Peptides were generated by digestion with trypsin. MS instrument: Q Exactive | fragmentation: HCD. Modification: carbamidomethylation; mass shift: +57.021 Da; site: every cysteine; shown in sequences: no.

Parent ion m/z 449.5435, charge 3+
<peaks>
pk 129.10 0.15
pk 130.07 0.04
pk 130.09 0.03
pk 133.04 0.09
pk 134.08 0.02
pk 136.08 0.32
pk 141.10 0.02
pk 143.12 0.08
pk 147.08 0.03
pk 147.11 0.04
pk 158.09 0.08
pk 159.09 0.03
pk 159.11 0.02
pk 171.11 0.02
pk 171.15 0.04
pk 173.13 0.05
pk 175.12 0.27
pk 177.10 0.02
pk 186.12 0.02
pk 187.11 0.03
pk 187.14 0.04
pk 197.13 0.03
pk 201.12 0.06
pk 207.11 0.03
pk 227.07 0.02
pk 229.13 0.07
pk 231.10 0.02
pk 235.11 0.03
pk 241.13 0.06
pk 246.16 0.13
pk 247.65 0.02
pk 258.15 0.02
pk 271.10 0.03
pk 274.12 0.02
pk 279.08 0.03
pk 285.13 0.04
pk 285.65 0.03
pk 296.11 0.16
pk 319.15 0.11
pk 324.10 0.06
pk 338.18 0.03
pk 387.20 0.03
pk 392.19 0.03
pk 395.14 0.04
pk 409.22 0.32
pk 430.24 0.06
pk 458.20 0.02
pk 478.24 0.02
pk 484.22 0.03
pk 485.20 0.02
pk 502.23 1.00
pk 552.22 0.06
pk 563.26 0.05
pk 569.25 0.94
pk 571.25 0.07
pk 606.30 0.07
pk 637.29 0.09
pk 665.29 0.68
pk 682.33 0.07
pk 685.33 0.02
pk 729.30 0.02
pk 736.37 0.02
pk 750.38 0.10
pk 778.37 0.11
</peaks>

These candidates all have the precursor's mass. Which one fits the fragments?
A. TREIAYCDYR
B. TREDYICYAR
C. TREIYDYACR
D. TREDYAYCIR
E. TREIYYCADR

Result: B, TREDYICYAR.

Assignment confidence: 99%
Fragment annotation: b4 = 502.23; y4 = 569.25; b5 = 665.29; y3 = 409.22; immonium Y = 136.08; y1 = 175.12; internal CY-CO = 296.11; y2 = 246.16; b6 = 778.37; a6 = 750.38; a5 = 637.29; immonium C(cam) = 133.04; y1-NH3 = 158.09; y5 = 682.33; y2-NH3 = 229.13; internal CY = 324.10; b2-NH3 = 241.13; y4-NH3 = 552.22; internal CYA = 395.14; y4++ = 285.13; b3 = 387.20; internal YA-CO = 207.11; internal YA = 235.11; y3-NH3 = 392.19; b4-H2O = 484.22; b2 = 258.15; b4-NH3 = 485.20; internal IC = 274.12